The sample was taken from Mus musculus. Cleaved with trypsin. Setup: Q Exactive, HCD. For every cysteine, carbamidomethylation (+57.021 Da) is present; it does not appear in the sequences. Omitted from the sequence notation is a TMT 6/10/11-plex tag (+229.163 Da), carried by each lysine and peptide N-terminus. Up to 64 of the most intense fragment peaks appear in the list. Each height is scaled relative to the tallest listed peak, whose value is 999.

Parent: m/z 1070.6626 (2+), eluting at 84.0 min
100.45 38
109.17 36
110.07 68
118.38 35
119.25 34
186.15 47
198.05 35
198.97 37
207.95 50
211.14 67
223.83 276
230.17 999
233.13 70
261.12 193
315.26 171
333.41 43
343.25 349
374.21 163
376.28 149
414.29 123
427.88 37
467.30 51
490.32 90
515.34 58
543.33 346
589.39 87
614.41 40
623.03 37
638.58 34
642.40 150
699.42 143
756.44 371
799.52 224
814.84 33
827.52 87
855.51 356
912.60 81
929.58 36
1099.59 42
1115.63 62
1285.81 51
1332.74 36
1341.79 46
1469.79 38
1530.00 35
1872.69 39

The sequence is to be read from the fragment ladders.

At charge 2+, a precursor m/z of 1070.6626 gives a neutral mass of 2139.311 Da.

Start at 19.018 (water plus a proton) and follow the y series from the C-terminus:
y1 376.28: +357.26 = K(+229.16)
y2 490.32: +114.04 = N
y3 589.39: +99.07 = V
y5 799.52: +210.13 = a gap that may be L/I + P (this step gives no order)
y6 912.60: +113.08 = L/I
y(n) 1285.81: +373.21 = unidentified residues
Mass difference, last y ion to MH+: 854.51 = unidentified residues

b ions read from the N-terminal end; the starting point is a proton (1.007):
b1 343.25: +342.24 = L/I with the terminal +229.16
b2 414.29: +71.04 = A
b3 543.33: +129.04 = E
b4 642.40: +99.07 = V
b5 699.42: +57.02 = G
b6 756.44: +57.02 = G
b7 855.51: +99.07 = V
b9 1115.63: +260.12 = a gap that may be L/I + M(+15.99), or P + Y (this step gives no order)
b11 1341.79: +226.16 = maybe L/I + L/I

b 1115.63 plus y 912.60 differs from the neutral mass plus two protons by 113.10 = L/I

Sequence with mass gaps: LAEVGGV<260.12>LL<210.13>VNK. L is written for L/I.

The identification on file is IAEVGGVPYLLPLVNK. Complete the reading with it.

- PY: calculated 260.116, observed 260.12
- PL: calculated 210.137, observed 210.13
Calculated mass 2139.307 Da; observed 2139.311 Da.

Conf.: 0.99
Peaks accounted for: 211.14: int(LP), 230.17: whole tag, 233.13: int(PY-CO), 261.12: int(PY), 315.26: a1, 343.25: b1, 374.21: int(PYL), 376.28: y1, 414.29: b2, 490.32: y2, 515.34: a3, 543.33: b3, 589.39: y3, 614.41: a4, 642.40: b4, 699.42: b5, 756.44: b6, 799.52: y5, 827.52: a7, 855.51: b7, 912.60: y6, 1115.63: b9, 1285.81: y9, 1341.79: b11